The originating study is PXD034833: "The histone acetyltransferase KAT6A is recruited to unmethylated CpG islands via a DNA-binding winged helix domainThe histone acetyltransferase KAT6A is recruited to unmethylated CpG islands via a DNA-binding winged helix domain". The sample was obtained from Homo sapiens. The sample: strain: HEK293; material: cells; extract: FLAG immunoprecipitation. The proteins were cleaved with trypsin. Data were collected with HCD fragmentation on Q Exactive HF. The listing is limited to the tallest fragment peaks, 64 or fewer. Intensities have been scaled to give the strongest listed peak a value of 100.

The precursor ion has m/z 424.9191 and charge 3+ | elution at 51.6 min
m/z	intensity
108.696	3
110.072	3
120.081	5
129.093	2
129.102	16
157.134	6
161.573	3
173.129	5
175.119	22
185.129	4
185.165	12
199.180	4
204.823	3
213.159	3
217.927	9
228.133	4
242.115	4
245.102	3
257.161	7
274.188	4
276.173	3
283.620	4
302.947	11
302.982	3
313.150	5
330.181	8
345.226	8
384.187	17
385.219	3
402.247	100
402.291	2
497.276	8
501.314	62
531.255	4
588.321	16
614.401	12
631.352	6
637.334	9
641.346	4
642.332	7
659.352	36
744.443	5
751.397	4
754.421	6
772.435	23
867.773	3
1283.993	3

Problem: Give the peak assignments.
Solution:
m/z 402.247: y4
m/z 501.314: y5
m/z 659.352: b7
m/z 772.435: b8
m/z 175.119: y1
m/z 384.187: int(PGSAA)
m/z 588.321: b6
m/z 614.401: y6
m/z 185.165: int(LV-28)
m/z 345.226: y3
m/z 330.181: b7^2
m/z 497.276: int(PGSAAL)
m/z 642.332: b7-17
m/z 257.161: y2-17
m/z 157.134: int(AL-28)
m/z 754.421: b8-18
m/z 744.443: a8
m/z 120.081: imm F
m/z 313.150: int(PGSA)
m/z 228.133: int(VGA)
m/z 185.129: int(AL)
m/z 274.188: y2
m/z 641.346: b7-18
m/z 242.115: int(PGS)
m/z 385.219: y4-17
m/z 213.159: int(LV)
m/z 276.173: b2

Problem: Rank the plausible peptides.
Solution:
#1 KFPGSAALVGAVR - high, 99%

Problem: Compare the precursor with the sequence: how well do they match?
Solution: Theoretical m/z = 424.9189, thus error = +0.4 ppm.